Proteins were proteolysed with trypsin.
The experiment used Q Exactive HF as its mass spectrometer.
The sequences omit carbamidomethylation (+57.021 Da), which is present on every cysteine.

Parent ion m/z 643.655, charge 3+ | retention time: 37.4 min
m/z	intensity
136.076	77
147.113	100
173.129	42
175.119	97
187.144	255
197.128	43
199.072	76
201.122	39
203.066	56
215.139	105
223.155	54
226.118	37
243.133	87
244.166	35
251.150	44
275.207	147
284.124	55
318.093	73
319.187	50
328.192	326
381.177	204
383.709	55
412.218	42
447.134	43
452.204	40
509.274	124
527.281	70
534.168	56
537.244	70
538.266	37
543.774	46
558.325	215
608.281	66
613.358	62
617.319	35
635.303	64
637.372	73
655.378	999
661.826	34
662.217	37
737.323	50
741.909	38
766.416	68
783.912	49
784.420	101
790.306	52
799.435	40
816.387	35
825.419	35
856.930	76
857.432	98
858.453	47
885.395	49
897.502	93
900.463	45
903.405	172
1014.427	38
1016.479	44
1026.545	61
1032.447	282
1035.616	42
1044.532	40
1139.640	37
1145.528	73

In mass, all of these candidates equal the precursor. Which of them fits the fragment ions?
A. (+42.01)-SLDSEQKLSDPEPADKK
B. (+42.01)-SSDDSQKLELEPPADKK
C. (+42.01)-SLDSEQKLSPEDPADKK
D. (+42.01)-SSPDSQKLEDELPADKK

Selected: B, (+42.01)-SSDDSQKLELEPPADKK.

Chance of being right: 99%
Marked peaks: {"147.113": "y1+", "199.072": "b2-H2O+", "203.066": "int SD", "215.139": "int LE-CO", "243.133": "int LE", "275.207": "y2+", "284.124": "int PAD", "318.093": "int SDD", "319.187": "y6-H2O++", "328.192": "y6++", "381.177": "int PPAD", "383.709": "y7-H2O++", "412.218": "int PADK", "447.134": "b4+", "452.204": "b8++", "509.274": "int PPADK", "534.168": "b5+", "558.325": "y5+", "637.372": "y6-H2O+", "655.378": "y6+", "662.217": "b6+", "741.909": "y13++", "766.416": "y7-H2O+", "784.420": "y7+", "799.435": "y14++", "856.930": "y15++", "857.432": "y15++ isotope", "885.395": "b8-H2O+", "897.502": "y8+", "900.463": "y16++", "903.405": "b8+", "1014.427": "b9-H2O+", "1026.545": "y9+", "1032.447": "b9+", "1139.640": "y10+", "1145.528": "b10+"}